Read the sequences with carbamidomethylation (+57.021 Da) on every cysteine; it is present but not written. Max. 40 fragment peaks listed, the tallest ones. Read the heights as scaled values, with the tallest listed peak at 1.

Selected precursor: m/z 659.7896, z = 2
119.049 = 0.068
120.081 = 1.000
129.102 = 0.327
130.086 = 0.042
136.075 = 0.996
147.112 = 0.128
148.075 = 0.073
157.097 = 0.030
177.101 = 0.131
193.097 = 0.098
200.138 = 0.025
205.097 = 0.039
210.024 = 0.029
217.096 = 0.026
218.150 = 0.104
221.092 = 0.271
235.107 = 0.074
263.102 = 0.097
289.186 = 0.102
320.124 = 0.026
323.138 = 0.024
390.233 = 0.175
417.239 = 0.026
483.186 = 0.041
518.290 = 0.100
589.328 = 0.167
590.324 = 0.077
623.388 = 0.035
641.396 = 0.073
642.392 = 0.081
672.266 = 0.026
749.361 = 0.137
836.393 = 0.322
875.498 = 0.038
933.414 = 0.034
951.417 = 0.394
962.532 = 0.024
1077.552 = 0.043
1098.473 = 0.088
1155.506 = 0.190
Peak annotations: 147.112 (y1), 218.150 (y2), 289.186 (y3), 390.233 (y4), 518.290 (y5), 589.328 (y6), 749.361 (y7), 836.393 (y8), 951.417 (y9), 1155.506 (y11), 221.092 (b2), 483.186 (b4), 129.102 (y1-H2O), 130.086 (y1-NH3), 200.138 (y2-H2O), 933.414 (y9-H2O), 193.097 (a2), 177.101 (GF-CO internal), 205.097 (GF internal), 235.107 (FD-CO internal), 263.102 (FD internal), 320.124 (GFD internal), 120.081 (F immonium), 136.075 (Y immonium)
Peptide: YGFDSCAQTAAK (secure)
Modified residues: only the fixed ones
Monoisotopic mass: 1317.5660 Da
Matched intensity: 87%
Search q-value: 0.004
Measured neutral mass: 1317.565 Da
Order taken from the database: none

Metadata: The digestion used trypsin. The measurements were made on Q Exactive.